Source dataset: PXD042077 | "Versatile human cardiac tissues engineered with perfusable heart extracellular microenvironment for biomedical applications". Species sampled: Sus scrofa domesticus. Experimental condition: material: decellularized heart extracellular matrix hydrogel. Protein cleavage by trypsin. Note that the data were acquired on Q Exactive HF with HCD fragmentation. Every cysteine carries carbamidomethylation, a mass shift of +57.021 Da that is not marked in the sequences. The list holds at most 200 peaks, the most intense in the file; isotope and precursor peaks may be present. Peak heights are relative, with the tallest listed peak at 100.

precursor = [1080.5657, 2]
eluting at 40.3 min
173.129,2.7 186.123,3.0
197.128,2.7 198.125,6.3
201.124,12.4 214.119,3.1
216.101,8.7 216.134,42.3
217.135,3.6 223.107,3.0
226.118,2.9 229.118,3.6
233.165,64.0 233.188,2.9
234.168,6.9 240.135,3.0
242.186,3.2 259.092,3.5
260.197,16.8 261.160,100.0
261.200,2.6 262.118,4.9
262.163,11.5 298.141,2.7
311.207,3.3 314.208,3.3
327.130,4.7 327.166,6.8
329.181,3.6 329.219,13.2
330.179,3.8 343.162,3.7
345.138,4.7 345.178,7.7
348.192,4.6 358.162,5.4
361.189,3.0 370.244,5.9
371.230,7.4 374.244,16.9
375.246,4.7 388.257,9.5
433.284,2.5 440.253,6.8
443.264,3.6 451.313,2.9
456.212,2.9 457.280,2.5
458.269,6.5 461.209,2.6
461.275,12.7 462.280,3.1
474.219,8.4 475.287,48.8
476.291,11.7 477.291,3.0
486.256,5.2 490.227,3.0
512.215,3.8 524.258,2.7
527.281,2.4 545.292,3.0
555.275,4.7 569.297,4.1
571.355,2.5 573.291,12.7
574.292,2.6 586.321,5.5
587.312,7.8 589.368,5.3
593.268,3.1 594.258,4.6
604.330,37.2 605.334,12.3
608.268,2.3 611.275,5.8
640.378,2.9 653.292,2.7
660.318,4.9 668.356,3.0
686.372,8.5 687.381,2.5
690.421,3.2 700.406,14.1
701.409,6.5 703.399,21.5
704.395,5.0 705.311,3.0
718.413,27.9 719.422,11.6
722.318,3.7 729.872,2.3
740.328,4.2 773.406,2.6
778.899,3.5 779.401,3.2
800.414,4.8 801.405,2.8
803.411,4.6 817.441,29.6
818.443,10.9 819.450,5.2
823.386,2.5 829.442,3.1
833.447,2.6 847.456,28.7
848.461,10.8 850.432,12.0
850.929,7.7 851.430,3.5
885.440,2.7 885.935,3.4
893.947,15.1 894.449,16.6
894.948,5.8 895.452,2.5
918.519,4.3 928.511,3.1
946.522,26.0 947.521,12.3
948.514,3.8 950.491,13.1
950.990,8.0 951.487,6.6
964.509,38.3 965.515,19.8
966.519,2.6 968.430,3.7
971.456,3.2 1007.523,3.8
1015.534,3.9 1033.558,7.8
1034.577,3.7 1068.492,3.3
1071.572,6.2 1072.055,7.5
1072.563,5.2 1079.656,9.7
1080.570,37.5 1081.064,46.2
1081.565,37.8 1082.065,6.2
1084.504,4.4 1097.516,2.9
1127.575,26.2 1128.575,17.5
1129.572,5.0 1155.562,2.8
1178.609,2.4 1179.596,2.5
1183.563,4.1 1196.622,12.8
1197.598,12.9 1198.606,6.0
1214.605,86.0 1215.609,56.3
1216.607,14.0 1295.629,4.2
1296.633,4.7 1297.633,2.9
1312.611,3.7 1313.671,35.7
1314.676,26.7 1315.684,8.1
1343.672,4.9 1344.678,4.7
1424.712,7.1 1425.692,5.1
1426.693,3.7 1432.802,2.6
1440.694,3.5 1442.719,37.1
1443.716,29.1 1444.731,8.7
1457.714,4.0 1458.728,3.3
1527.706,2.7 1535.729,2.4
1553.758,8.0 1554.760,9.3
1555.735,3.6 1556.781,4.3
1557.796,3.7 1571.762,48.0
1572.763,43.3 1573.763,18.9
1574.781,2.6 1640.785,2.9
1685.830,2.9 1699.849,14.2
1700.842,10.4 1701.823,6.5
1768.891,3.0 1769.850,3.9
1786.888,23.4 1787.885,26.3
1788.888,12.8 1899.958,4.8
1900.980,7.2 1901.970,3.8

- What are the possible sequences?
  FLISKEEVSYFNVESQLK (0.99)

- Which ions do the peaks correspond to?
  260.197 [y2]; 388.257 [y3]; 475.287 [y4]; 604.330 [y5]; 703.399 [y6]; 817.441 [y7]; 964.509 [y8]; 1127.575 [y9]; 1214.605 [y10]; 1313.671 [y11]; 1442.719 [y12]; 1571.762 [y13]; 1699.849 [y14]; 850.432 [y14++]; 1786.888 [y15]; 893.947 [y15++]; 1899.958 [y16]; 950.491 [y16++]; 261.160 [b2]; 374.244 [b3]; 461.275 [b4]; 589.368 [b5]; 718.413 [b6]; 847.456 [b7]; 946.522 [b8]; 1033.558 [b9]; 1196.622 [b10]; 1343.672 [b11]; 1457.714 [b12]; 778.899 [b13++]; 1685.830 [b14]; 1007.523 [b17++]; 242.186 [y2-H2O]; 370.244 [y3-H2O]; 371.230 [y3-NH3]; 457.280 [y4-H2O]; 586.321 [y5-H2O]; 686.372 [y6-NH3]; 800.414 [y7-NH3]; 1296.633 [y11-NH3]; 1424.712 [y12-H2O]; 1425.692 [y12-NH3]; 1553.758 [y13-H2O]; 1768.891 [y15-H2O]; 1769.850 [y15-NH3]; 885.440 [y15-NH3++]; 443.264 [b4-H2O]; 571.355 [b5-H2O]; 700.406 [b6-H2O]; 829.442 [b7-H2O]; 928.511 [b8-H2O]; 1015.534 [b9-H2O]; 1178.609 [b10-H2O]; 1179.596 [b10-NH3]; 1440.694 [b12-NH3]; 233.165 [a2]; 433.284 [a4]; 690.421 [a6]; 1071.572 [p-H2O++]; 1072.055 [p-NH3++]; 1080.570 [p++]; 173.129 [int IS-CO]; 186.123 [int NV-CO]; 198.125 [int SK-H2O]; 201.124 [int IS]; 214.119 [int NV]; 216.134 [int SK]; 229.118 [int EV]; 259.092 [int EE]; 262.118 [int FN]; 311.207 [int ISK-H2O]; 314.208 [int LIS]; 327.130 [int ESQ-H2O]; 327.166 [int SKE-H2O]; 329.181 [int SQL]; 329.219 [int ISK]; 343.162 [int NVE]; 345.138 [int ESQ]; 345.178 [int SKE]; 358.162 [int EEV]; 361.189 [int FNV]; 474.219 [int SKEE]; 486.256 [int KEEV]; 490.227 [int FNVE]; 512.215 [int SYFN]; 217.135 [int SK iso1]; 234.168 [a2 iso1]; 261.200 [y2 iso1]; 262.163 [b2 iso1]; 375.246 [b3 iso1]; 462.280 [b4 iso1]; 476.291 [y4 iso1]; 477.291 [y4 iso2]; 605.334 [y5 iso1]; 687.381 [y6-NH3 iso1]; 701.409 [b6-H2O iso1]; 719.422 [b6 iso1]; 779.401 [b13++ iso1]; 818.443 [y7 iso1]; 819.450 [y7 iso2]; 848.461 [b7 iso1]; 850.929 [y14++ iso1]; 851.430 [y14++ iso2]; 885.935 [y15-NH3++ iso1]; 894.449 [y15++ iso1]; 894.948 [y15++ iso2]; 895.452 [y15++ iso3]; 947.521 [b8 iso1]; 950.990 [y16++ iso1]; 951.487 [y16++ iso2]; 965.515 [y8 iso1]; 966.519 [y8 iso2]; 1072.563 [p-NH3++ iso1]; 1081.064 [p++ iso1]; 1081.565 [p++ iso2]; 1082.065 [p++ iso3]; 1128.575 [y9 iso1]; 1129.572 [y9 iso2]; 1215.609 [y10 iso1]; 1216.607 [y10 iso2]; 1297.633 [y11-NH3 iso1]; 1314.676 [y11 iso1]; 1315.684 [y11 iso2]; 1344.678 [b11 iso1]; 1426.693 [y12-NH3 iso1]; 1443.716 [y12 iso1]; 1444.731 [y12 iso2]; 1458.728 [b12 iso1]; 1554.760 [y13-H2O iso1]; 1572.763 [y13 iso1]; 1573.763 [y13 iso2]; 1700.842 [y14 iso1]; 1787.885 [y15 iso1]; 1788.888 [y15 iso2]

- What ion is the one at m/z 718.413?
  m/z 718.413 is identified as b6, representing the first 6 residues (FLISKE), charge 1+.

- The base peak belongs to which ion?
  m/z 261.160 corresponds to b2, i.e. the first 2 residues (FL), charge 1+.